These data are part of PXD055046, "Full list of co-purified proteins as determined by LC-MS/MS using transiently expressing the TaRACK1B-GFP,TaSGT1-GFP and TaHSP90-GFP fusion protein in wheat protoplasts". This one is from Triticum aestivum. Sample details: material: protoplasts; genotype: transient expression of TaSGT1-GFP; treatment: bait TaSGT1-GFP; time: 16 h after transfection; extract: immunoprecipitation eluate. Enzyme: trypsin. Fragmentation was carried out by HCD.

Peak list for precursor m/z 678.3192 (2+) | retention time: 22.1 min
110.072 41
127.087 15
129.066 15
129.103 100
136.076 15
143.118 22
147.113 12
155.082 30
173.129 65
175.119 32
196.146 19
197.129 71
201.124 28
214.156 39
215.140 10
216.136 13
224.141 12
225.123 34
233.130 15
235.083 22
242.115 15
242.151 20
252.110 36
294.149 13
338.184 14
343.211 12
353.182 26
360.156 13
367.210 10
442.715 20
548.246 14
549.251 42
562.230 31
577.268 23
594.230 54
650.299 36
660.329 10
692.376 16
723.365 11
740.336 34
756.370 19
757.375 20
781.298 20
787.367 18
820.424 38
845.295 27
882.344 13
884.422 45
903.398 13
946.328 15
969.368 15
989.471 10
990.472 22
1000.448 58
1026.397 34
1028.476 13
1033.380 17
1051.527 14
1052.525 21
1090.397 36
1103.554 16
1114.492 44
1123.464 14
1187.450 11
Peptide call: QINPYYSGNSGR
Match confidence: secure, 99%
PTMs: none | Molecular formula: C58H86N18O20 | Share of listed intensity explained: 21% | Cleavages seen: 6 of 11 | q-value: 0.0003 | Neutral mass: 1354.624 Da | Order not shown by the fragments: Q1-I2, S7-G11
Peak annotations: 175.119 -> y1, 577.268 -> y6, 740.336 -> y7, 903.398 -> y8, 1000.448 -> y9, 1114.492 -> y10, 242.151 -> b2, 224.141 -> b2-H2O, 225.123 -> b2-NH3, 338.184 -> b3-H2O, 214.156 -> a2, 136.076 -> Imm-Y